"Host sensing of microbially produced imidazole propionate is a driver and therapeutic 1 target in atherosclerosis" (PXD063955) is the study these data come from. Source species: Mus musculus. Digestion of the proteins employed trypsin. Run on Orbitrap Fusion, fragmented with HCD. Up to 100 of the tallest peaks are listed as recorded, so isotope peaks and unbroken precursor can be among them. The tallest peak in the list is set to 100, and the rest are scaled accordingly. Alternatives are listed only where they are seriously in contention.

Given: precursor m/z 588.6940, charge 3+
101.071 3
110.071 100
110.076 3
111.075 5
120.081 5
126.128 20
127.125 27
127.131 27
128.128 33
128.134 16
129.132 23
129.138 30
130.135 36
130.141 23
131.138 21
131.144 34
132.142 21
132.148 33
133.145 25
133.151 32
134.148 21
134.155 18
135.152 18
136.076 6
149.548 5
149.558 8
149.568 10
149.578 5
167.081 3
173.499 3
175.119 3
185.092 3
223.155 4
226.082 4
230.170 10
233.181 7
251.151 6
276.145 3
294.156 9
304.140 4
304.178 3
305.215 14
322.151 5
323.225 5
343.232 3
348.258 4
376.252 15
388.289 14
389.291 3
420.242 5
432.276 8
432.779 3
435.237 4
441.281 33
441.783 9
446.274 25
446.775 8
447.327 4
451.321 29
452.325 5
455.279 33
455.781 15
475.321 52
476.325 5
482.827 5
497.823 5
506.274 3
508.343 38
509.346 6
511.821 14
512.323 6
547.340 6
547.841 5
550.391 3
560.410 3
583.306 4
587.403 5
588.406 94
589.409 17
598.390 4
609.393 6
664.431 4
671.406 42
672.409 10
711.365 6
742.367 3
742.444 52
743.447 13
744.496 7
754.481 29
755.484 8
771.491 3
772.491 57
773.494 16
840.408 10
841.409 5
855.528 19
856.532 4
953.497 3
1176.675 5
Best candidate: [+304.2071]-AVIPSHLAYGK[+304.2071]
Assignment confidence: near certain, 99%
Modified residues: a TMTpro tag on the N-terminus and a TMTpro tag on K11 | Theoretical neutral mass: 1763.0591 Da | Matched intensity: 77% | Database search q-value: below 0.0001 | Protein's organism: Mus musculus
What each peak is: 110.07 (Imm-H); 111.08 (Imm-H isotope); 126.13 (reporter); 127.13 (reporter); 127.13 (reporter); 128.13 (reporter); 128.13 (reporter); 129.13 (reporter); 129.14 (reporter); 130.14 (reporter); 130.14 (reporter); 131.14 (reporter); 131.14 (reporter); 132.14 (reporter); 132.15 (reporter); 133.15 (reporter); 133.15 (reporter); 134.15 (reporter); 134.16 (reporter); 135.15 (reporter); 136.08 (Imm-Y); 167.08 (int PS-H2O); 185.09 (int PS); 223.16 (int HL-CO); 251.15 (int HL); 304.14 (int PSH-H2O); 305.22 (cleaved tag); 322.15 (int PSH); 348.26 (a1); 376.25 (b1); 435.24 (int IPSH); 446.27 (b6-H2O++); 446.78 (b6-H2O++ isotope); 447.33 (a2); 451.32 (y1); 452.33 (y1 isotope); 455.28 (b6++); 455.78 (b6++ isotope); 475.32 (b2); 476.33 (b2 isotope); 506.27 (int PSHLA); 508.34 (y2); 509.35 (y2 isotope); 511.82 (b7++); 512.32 (b7++ isotope); 547.34 (b8++); 547.84 (b8++ isotope); 560.41 (a3); 671.41 (y3); 672.41 (y3 isotope); 742.44 (y4); 743.45 (y4 isotope); 744.50 (a5); 754.48 (b5-H2O); 755.48 (b5-H2O isotope); 772.49 (b5); 773.49 (b5 isotope); 855.53 (y5); 856.53 (y5 isotope); 1176.68 (y8)